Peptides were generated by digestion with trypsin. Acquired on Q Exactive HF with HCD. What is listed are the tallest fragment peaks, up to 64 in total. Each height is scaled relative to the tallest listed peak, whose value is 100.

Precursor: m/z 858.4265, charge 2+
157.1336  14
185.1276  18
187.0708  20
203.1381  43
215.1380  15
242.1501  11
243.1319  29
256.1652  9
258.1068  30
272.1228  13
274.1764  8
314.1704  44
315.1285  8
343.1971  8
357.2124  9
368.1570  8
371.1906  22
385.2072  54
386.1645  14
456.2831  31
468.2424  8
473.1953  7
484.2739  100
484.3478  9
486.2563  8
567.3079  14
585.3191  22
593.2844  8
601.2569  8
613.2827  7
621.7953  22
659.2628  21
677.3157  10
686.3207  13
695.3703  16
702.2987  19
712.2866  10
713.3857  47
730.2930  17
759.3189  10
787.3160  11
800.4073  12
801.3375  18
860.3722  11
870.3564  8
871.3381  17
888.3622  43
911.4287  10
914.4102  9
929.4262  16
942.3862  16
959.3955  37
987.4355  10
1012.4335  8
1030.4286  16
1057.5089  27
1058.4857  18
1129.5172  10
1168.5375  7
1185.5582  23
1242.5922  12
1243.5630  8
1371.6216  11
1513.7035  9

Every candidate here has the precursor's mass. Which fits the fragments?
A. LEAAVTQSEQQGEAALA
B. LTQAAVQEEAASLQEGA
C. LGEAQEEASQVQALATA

Answer: A

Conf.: 99%
Identified fragments: y2 at 203.1381, y3 at 274.1764, b2 at 243.1319, b3 at 314.1704, b4 at 385.2072, b5 at 484.2739, b6 at 585.3191, b7 at 713.3857, b8 at 800.4073, b10 at 1057.5089, b11 at 1185.5582, b12 at 1242.5922, b13 at 1371.6216, b15 at 1513.7035, y2-H2O at 185.1276, y3-H2O at 256.1652, b6-H2O at 567.3079, b7-H2O at 695.3703, b9-H2O at 911.4287, b11-NH3 at 1168.5375, a2 at 215.1380, a4 at 357.2124, int(GE) at 187.0708, int(AAV) at 242.1501, int(EQ) at 258.1068, int(EAA) at 272.1228, int(QGE) at 315.1285, int(AAVT) at 343.1971, int(EQQ-H2O) at 368.1570, int(EAAV) at 371.1906, int(EQQ) at 386.1645, int(QSEQ) at 473.1953